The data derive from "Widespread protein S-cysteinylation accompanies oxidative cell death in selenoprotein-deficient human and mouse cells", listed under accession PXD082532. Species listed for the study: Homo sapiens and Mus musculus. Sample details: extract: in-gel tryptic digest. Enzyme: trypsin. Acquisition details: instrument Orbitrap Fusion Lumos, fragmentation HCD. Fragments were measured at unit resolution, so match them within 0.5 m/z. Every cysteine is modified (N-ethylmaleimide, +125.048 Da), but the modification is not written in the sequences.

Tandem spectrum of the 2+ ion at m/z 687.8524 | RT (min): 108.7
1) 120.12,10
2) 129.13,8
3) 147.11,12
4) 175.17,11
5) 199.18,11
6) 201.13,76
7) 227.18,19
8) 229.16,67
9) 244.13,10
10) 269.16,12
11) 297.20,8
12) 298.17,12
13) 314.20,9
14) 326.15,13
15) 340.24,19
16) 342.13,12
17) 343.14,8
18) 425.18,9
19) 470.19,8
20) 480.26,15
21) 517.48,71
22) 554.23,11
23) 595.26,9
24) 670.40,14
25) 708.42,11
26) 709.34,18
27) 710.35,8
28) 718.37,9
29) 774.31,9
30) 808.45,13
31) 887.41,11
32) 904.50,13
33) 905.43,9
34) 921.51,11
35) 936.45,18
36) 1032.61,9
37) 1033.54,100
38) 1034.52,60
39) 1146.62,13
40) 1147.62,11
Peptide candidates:
* DILPCLDGYLK - 99%
Modified residues: only the fixed ones
Chemical formula: C63H99N13O19S
Mass error: +0.1 ppm
Explained intensity: 65%
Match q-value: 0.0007
Protein match: DNA-dependent protein kinase catalytic subunit (PRKDC, P78527)
Protein positions: 791-801
Peak labels: 129.13 [y1-H2O], 147.11 [y1], 201.13 [a2], 229.16 [b2], 298.17 [y5++], 314.20 [a3], 342.13 [b3], 480.26 [y4], 517.48 [y8++], 595.26 [y5], 708.42 [y6], 936.45 [y7], 1033.54 [y8], 1034.52 [y8 M+1], 1146.62 [y9], 1147.62 [y9 M+1]